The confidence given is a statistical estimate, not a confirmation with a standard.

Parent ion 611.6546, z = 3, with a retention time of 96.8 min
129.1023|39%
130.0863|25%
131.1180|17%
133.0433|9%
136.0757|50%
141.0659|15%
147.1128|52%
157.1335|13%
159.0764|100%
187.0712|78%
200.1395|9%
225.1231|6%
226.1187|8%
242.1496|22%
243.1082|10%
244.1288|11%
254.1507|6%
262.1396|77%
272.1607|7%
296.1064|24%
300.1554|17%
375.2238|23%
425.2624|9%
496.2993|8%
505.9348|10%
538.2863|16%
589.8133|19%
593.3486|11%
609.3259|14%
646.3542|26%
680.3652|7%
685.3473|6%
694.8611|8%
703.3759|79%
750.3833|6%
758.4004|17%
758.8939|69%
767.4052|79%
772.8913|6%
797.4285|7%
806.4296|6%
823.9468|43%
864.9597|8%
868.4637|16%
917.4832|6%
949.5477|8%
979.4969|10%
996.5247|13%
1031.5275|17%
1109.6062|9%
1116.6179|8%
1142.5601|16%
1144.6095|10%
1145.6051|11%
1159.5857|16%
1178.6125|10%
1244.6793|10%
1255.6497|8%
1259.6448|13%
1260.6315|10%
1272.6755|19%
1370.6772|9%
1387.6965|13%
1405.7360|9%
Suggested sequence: DALQNLNDRLAAYIDK [confident, 99%]
Modified residues: none | Mass error: -0.5 ppm | Explained intensity: 70% | Cleavages seen: 12 of 15 | Source protein: Lamin-C-like (LOC113501742, A0A7E5WDM1) | Location: 58-73 | Measured neutral mass: 1831.942 Da | Order taken from the database: D1-A2, N7-D8, R9-L10
Assigned peaks:
129.1023  y1-H2O
130.0863  y1-NH3
136.0757  Y immonium
147.1128  y1
159.0764  a2
187.0712  b2
242.1496  int(LQ)
243.1082  int(QN)
244.1288  y2-H2O
262.1396  y2
272.1607  a3
300.1554  b3
375.2238  y3
538.2863  y4
589.8133  y10 2+
609.3259  y5
646.3542  y11 2+
680.3652  y6
694.8611  y12-NH3 2+
703.3759  y12 2+
758.4004  y13-H2O 2+
758.8939  y13-NH3 2+
767.4052  y13 2+
823.9468  y14 2+
949.5477  y8
1178.6125  y10
1405.7360  y12

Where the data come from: Taxon: Trichoplusia ni. Conditions of this sample: strain: High Five cells; material: purified recombinant human UBR4/KCMF1/CALM1 complex with copurified insect proteins; extract: HisTrap affinity and size-exclusion purification. The digesting enzyme was trypsin. Run on Orbitrap Exploris 480, fragmented with HCD.